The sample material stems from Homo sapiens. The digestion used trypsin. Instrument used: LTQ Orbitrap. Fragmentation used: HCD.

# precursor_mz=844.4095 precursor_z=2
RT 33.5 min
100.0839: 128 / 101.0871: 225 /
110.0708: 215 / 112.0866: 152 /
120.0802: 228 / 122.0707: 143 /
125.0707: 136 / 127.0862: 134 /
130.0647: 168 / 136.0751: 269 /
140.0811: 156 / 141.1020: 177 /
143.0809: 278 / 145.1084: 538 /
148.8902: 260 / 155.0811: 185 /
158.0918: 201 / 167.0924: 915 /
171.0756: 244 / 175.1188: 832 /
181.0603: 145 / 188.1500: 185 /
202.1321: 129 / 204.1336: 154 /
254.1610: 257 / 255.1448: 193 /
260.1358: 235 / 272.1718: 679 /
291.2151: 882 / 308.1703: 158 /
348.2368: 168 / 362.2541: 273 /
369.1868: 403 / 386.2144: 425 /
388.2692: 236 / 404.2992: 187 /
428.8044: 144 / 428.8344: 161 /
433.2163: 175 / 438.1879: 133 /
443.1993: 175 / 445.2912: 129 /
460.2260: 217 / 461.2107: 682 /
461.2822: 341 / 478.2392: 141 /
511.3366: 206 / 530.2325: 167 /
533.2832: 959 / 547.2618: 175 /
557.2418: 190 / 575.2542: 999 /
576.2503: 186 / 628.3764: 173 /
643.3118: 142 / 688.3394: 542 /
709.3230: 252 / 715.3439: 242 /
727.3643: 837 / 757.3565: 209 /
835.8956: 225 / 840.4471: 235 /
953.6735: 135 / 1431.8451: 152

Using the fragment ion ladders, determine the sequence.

The precursor m/z of 844.4095 at charge 2+ translates to a neutral mass of 1686.804 Da.

Reading the y ions from the C-terminus, with water plus a proton (19.018) as the start:
y1 175.1188: +156.1010 = R
y2 272.1718: +97.0530 = P
y3 386.2144: +114.0426 = N
y4 533.2832: +147.0688 = F
y5 727.3643: +194.0811 = H(+57.02)
y6 840.4471: +113.0828 = L/I
The gap from the last y ion to the whole peptide (MH+) is 847.36, which corresponds to a gap, left open

b series, reading in from the N-terminus, initial value a proton (1.007):
b1 260.1358: +259.1285 = D with the terminal +144.10
b3 461.2107: +201.0749 = a gap that may be N + S (this step gives no order)
b4 575.2542: +114.0435 = N
b5 688.3394: +113.0852 = L/I

The complement of y 840.4471 lies 160.03 from b 688.3394: C(+57.02)

Reading, N- to C-terminus: (+144.10)-D[201.0749]NLC(+57.02)LH(+57.02)FNPR (unresolved stretches are given as masses). Leu and Ile weigh the same, so both are written L.

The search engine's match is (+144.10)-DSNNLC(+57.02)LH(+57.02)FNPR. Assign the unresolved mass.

201.0749 Da is SN, whose residues add up to 201.075.
Calculated mass 1686.802 Da; observed 1686.804 Da.

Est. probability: 90%
Peaks accounted for: {"575.2542": "b4", "533.2832": "y4", "727.3643": "y5", "175.1188": "y1", "461.2107": "b3", "272.1718": "y2", "688.3394": "b5", "145.1084": "whole tag", "386.2144": "y3", "369.1868": "y3-NH3", "254.1610": "y2-H2O", "260.1358": "b1", "840.4471": "y6", "120.0802": "imm(F)", "835.8956": "parent-NH3++", "110.0708": "imm(H)", "757.3565": "b11++", "158.0918": "y1-NH3", "255.1448": "y2-NH3", "557.2418": "b4-H2O", "433.2163": "a3", "547.2618": "a4", "443.1993": "b3-H2O", "308.1703": "LH(+57.02) internal", "112.0866": "imm(R-NH3)"}